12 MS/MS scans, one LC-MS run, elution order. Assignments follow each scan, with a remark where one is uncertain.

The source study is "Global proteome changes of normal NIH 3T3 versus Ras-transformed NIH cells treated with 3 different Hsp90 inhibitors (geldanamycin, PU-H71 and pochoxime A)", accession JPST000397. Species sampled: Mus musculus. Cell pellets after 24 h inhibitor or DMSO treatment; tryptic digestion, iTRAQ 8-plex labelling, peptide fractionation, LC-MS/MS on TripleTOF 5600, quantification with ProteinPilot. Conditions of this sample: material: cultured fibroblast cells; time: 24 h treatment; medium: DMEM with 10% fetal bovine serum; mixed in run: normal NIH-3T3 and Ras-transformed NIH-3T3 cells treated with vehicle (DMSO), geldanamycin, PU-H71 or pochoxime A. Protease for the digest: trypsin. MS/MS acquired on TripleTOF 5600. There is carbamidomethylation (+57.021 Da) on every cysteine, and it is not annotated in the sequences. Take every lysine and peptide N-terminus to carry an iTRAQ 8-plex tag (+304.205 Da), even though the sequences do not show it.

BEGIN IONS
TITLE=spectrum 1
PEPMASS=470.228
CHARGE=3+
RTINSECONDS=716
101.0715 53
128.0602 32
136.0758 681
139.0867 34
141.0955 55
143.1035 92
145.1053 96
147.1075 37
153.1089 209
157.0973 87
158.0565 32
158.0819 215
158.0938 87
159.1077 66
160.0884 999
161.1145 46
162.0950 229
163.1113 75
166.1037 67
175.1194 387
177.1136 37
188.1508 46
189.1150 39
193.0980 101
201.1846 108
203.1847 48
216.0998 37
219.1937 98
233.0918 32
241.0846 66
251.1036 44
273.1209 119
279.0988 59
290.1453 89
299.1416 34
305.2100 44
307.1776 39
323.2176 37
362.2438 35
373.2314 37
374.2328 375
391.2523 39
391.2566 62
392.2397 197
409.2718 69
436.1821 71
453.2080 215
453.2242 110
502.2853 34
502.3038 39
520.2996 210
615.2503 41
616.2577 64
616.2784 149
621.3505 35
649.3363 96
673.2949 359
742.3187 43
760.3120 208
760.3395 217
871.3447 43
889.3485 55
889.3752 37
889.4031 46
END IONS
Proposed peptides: {"SQESGYYDR": "90%"}
Peak annotations: 101.0715 imm(Q) | 136.0758 imm(Y) | 158.0938 y1-NH3 | 175.1194 y1 | 251.1036 internal-YD-CO | 273.1209 y2-NH3 | 279.0988 internal-YD | 290.1453 y2 | 305.2100 tag ion | 392.2397 b1 | 436.1821 y3-NH3 | 453.2080 y3 | 502.2853 b2-H2O | 520.2996 b2 | 616.2784 y4 | 621.3505 a3 | 649.3363 b3 | 673.2949 y5 | 742.3187 y6-H2O | 760.3395 y6 | 871.3447 y7-H2O | 889.3752 y7

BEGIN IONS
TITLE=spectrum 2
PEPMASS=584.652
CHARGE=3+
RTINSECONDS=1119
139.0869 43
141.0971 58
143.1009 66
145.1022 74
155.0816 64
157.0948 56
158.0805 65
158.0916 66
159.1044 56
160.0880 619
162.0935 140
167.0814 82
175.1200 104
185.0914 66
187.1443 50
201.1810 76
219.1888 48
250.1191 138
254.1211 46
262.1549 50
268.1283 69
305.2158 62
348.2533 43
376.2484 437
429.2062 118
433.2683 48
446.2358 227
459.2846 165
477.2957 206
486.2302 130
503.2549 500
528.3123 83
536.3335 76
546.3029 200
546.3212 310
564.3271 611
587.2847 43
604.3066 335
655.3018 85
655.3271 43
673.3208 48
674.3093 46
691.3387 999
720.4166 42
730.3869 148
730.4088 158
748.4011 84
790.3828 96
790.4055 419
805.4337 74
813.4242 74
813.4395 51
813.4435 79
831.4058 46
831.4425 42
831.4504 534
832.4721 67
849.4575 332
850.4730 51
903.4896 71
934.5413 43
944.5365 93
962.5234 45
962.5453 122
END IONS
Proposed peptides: {"ATSPSTLVSTGPSSR": "99%"}
Peak annotations: 155.0816 internal-GP | 158.0916 y1-NH3 | 167.0814 internal-SP-H2O | 175.1200 y1 | 185.0914 internal-SP | 262.1549 y2 | 348.2533 a1 | 376.2484 b1 | 429.2062 y4-NH3 | 446.2358 y4 | 459.2846 b2-H2O | 477.2957 b2 | 486.2302 y5-NH3 | 503.2549 y5 | 536.3335 a3 | 546.3212 b3-H2O | 564.3271 b3 | 587.2847 y6-NH3 | 604.3066 y6 | 673.3208 y7-H2O | 674.3093 y7-NH3 | 691.3387 y7 | 720.4166 a5 | 730.4088 b5-H2O | 748.4011 b5 | 790.4055 y8 | 831.4504 b6-H2O | 849.4575 b6 | 903.4896 y9 | 944.5365 b7-H2O | 962.5453 b7

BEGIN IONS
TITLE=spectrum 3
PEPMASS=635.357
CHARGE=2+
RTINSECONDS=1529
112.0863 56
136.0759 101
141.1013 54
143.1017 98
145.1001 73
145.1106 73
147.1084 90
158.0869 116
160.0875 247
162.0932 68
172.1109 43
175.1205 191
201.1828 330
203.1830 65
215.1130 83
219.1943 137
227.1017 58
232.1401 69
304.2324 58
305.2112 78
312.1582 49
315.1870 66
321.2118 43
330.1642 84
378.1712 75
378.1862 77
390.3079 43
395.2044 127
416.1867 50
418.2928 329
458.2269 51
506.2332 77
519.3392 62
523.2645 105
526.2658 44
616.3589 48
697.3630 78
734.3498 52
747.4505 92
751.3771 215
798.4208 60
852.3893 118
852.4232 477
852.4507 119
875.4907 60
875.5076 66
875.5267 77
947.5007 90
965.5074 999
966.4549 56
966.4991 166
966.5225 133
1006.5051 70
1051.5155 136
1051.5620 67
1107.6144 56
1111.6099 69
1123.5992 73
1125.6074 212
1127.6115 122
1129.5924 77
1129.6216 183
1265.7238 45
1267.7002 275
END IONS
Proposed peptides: {"LTDIQYGR": "99%"}
Peak annotations: 112.0863 imm(R-NH3) | 136.0759 imm(Y) | 175.1205 y1 | 215.1130 y2-NH3 | 232.1401 y2 | 305.2112 tag ion | 312.1582 internal-TDI-H2O | 330.1642 internal-TDI | 378.1712 y3-NH3 | 390.3079 a1 | 395.2044 y3 | 418.2928 b1 | 458.2269 internal-TDIQ | 506.2332 y4-NH3 | 519.3392 b2 | 523.2645 y4 | 616.3589 b3-H2O | 734.3498 y6-NH3 | 747.4505 b4 | 751.3771 y6 | 852.4232 y7 | 875.5076 b5

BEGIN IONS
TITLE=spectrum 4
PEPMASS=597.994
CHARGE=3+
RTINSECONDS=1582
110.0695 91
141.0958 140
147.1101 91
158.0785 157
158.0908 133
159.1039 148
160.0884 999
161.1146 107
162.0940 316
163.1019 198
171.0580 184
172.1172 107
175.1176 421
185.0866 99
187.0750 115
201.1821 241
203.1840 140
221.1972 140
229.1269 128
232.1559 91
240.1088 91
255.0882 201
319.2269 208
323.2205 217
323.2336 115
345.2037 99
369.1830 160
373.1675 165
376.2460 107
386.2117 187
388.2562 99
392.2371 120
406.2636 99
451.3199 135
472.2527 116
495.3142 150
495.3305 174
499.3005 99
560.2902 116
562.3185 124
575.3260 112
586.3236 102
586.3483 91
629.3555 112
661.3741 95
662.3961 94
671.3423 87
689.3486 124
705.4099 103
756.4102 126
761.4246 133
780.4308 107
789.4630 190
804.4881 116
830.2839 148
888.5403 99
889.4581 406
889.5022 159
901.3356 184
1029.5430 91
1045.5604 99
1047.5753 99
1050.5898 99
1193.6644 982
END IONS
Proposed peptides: {"TISSSPSIESLPGGR": "90%"}
Peak annotations: 158.0908 y1-NH3 | 175.1176 y1 | 369.1830 y4-NH3 | 386.2117 y4 | 406.2636 b1 | 499.3005 y5 | 586.3236 y6 | 780.4308 b5

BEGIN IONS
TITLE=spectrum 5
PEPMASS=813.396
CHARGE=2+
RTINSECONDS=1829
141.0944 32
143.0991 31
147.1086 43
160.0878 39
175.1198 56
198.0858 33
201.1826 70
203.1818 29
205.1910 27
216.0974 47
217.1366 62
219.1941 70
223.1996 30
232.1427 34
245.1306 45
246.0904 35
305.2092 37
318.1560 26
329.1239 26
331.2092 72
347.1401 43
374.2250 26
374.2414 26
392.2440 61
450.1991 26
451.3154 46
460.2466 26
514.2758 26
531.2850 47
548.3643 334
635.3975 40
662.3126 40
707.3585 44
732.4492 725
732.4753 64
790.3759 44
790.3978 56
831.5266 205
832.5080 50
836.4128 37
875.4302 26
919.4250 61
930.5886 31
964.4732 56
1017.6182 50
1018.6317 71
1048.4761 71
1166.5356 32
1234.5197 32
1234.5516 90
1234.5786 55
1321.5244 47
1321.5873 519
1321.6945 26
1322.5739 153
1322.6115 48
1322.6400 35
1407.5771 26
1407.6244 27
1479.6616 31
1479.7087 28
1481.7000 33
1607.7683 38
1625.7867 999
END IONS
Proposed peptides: {"SWEEQMAEVGR": "90%"}
Peak annotations: 175.1198 y1 | 232.1427 y2 | 331.2092 y3 | 392.2440 b1 | 460.2466 y4 | 531.2850 y5 | 707.3585 b3 | 790.3978 y7 | 836.4128 b4 | 919.4250 y8 | 964.4732 b5 | 1048.4761 y9 | 1166.5356 b7 | 1234.5516 y10 | 1625.7867 precursor

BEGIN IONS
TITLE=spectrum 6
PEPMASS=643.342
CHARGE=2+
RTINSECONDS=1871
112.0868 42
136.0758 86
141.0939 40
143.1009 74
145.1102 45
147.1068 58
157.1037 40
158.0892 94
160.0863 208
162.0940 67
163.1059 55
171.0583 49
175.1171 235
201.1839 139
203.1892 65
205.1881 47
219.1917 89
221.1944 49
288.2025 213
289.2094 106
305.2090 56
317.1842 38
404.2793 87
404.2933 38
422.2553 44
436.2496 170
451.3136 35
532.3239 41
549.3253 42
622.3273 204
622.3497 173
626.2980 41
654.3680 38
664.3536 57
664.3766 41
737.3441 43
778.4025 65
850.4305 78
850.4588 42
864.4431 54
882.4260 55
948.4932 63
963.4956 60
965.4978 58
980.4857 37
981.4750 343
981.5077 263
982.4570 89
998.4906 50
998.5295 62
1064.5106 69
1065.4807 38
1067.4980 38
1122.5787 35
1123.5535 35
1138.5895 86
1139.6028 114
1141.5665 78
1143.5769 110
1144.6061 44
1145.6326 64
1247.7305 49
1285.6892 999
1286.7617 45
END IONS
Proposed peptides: {"MLDNLGYR": "99%"}
Peak annotations: 112.0868 imm(R-NH3) | 136.0758 imm(Y) | 158.0892 y1-NH3 | 175.1171 y1 | 305.2090 tag ion | 436.2496 b1 | 549.3253 b2 | 622.3273 y5 | 664.3536 b3 | 737.3441 y6 | 778.4025 b4 | 850.4305 y7 | 948.4932 b6

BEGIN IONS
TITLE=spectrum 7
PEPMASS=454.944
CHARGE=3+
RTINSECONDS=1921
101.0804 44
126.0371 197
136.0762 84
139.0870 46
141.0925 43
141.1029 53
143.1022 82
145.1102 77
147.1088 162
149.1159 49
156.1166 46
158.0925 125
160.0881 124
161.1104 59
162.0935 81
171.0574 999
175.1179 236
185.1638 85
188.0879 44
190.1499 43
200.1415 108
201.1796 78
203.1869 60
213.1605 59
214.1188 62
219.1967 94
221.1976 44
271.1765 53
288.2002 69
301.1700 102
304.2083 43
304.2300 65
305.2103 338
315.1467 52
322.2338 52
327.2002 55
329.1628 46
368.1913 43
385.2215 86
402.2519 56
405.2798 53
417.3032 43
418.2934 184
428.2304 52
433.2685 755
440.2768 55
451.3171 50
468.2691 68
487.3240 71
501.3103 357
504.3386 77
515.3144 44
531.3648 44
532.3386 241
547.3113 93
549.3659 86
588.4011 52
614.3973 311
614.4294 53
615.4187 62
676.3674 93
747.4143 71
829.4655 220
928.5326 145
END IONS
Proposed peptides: {"LLGVEGTTLR": "90%"}
Peak annotations: 158.0925 y1-NH3 | 175.1179 y1 | 271.1765 y2-NH3 | 288.2002 y2 | 305.2103 tag ion | 418.2934 b1 | 547.3113 y5 | 588.4011 b3 | 676.3674 y6

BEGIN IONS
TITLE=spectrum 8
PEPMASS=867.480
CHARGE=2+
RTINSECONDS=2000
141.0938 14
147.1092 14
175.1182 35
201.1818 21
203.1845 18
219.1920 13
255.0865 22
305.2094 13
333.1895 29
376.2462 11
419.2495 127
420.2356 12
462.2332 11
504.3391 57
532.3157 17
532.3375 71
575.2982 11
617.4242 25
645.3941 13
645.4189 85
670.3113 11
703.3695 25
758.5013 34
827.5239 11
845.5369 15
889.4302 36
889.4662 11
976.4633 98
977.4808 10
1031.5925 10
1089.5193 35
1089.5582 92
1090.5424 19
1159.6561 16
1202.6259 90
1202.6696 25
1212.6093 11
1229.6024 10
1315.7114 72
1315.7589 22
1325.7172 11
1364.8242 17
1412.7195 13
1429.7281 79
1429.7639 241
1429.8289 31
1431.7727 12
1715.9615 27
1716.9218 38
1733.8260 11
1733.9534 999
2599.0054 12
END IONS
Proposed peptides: {"NLLLSGEQLEASR": "99%"}
Peak annotations: 175.1182 y1 | 305.2094 tag ion | 333.1895 y3 | 419.2495 b1 | 462.2332 y4 | 504.3391 a2 | 532.3375 b2 | 617.4242 a3 | 645.4189 b3 | 703.3695 y6 | 758.5013 b4 | 827.5239 b5-H2O | 845.5369 b5 | 889.4302 y8 | 976.4633 y9 | 1031.5925 b7 | 1089.5582 y10 | 1159.6561 b8 | 1202.6259 y11 | 1315.7114 y12 | 1733.9534 precursor

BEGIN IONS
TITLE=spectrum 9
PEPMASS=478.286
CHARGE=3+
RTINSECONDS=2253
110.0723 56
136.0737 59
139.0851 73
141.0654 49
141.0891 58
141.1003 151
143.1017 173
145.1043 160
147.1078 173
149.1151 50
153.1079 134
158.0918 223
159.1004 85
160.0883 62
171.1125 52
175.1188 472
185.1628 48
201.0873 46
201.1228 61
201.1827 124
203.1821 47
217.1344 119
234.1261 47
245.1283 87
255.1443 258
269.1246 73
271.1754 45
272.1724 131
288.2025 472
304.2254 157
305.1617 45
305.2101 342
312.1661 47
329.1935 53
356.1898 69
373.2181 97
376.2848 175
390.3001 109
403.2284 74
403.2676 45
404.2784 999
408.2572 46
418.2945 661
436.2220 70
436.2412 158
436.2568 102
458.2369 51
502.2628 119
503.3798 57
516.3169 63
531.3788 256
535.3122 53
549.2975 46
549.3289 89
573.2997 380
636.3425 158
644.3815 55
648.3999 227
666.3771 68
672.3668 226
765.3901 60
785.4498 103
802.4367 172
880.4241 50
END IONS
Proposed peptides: {"VPFLVAETPR": "99%"}
Peak annotations: 158.0918 y1-NH3 | 175.1188 y1 | 255.1443 y2-NH3 | 272.1724 y2 | 305.2101 tag ion | 356.1898 y3-NH3 | 373.2181 y3 | 376.2848 a1 | 404.2784 b1 | 502.2628 y4 | 573.2997 y5 | 648.3999 b3 | 672.3668 y6 | 785.4498 y7

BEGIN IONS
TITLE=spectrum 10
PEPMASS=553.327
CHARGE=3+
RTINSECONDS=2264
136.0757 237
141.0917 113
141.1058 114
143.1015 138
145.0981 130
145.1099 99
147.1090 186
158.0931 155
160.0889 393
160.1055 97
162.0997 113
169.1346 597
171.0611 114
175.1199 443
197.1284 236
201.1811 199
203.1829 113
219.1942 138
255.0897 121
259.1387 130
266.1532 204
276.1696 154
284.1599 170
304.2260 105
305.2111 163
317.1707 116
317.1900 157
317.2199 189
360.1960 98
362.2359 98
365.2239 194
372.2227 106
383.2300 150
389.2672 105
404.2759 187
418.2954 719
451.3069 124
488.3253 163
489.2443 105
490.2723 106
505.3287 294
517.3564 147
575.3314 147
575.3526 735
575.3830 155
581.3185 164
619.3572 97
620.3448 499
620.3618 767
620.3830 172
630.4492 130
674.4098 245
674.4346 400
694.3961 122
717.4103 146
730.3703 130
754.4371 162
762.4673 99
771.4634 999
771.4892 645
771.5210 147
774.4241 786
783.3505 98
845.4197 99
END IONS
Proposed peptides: {"LSDPGIPVSVLTR": "99%"}
Peak annotations: 158.0931 y1-NH3 | 169.1346 internal-PV-CO | 175.1199 y1 | 197.1284 internal-PV | 259.1387 y2-NH3 | 276.1696 y2 | 284.1599 internal-PVS | 305.2111 tag ion | 372.2227 y3-NH3 | 383.2300 internal-PVSV | 418.2954 b1 | 488.3253 y4 | 505.3287 b2 | 575.3526 y5 | 620.3618 b3 | 674.4098 y6 | 717.4103 b4 | 754.4371 y7-NH3 | 771.4634 y7 | 774.4241 b5

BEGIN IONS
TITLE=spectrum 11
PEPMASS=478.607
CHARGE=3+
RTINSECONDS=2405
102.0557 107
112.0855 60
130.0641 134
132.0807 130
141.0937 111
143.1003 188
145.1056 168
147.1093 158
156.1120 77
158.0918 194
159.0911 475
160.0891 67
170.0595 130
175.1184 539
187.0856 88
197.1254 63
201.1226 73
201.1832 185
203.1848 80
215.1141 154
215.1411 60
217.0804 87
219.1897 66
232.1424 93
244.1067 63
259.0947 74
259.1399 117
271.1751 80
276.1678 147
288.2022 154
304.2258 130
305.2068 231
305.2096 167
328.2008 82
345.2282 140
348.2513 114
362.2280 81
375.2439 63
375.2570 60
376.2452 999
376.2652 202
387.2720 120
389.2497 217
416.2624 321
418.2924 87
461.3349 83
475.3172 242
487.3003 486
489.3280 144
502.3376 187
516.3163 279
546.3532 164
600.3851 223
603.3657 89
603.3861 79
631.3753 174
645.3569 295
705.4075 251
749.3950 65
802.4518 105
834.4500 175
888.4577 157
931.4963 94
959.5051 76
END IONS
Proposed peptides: {"ALTDELAALGR": "90%"}
Peak annotations: 102.0557 imm(E) | 112.0855 imm(R-NH3) | 158.0918 y1-NH3 | 175.1184 y1 | 215.1141 y2-NH3 | 232.1424 y2 | 328.2008 y3-NH3 | 345.2282 y3 | 348.2513 a1 | 376.2452 b1 | 416.2624 y4 | 461.3349 a2 | 487.3003 y5 | 489.3280 b2 | 600.3851 y6 | 705.4075 b4 | 834.4500 b5
Probable co-eluting peptide: AVAGWEEVLR (3+, m/z 478.61): 288.2022 y2 | 387.2720 y3 | 475.3172 b2 | 516.3163 y4 | 546.3532 b3 | 645.3569 y5 | 888.4577 y7

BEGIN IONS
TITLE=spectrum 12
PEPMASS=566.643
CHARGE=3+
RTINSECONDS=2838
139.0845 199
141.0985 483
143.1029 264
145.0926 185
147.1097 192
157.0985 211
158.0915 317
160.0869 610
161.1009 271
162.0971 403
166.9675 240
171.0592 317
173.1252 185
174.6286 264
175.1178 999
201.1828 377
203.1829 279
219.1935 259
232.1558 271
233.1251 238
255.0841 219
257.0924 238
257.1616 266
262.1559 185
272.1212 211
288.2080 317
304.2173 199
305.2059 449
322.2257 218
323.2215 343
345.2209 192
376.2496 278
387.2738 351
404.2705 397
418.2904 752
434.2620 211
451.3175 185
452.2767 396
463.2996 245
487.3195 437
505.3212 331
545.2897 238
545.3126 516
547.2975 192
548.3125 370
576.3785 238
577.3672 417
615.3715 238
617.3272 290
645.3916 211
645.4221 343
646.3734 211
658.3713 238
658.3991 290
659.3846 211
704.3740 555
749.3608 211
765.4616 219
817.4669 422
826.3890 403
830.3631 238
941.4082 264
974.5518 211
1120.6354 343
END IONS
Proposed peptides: {"TVLM[Oxidation]LADQMISR": "65%", "ISFQDVMERIR": "10%"}
Peak annotations under the best match: 158.0915 y1-NH3 | 175.1178 y1 | 262.1559 y2 | 487.3195 b2-H2O | 505.3212 b2 | 545.3126 precursor-CH4SO³⁺ | 749.3608 y6 | 765.4616 b4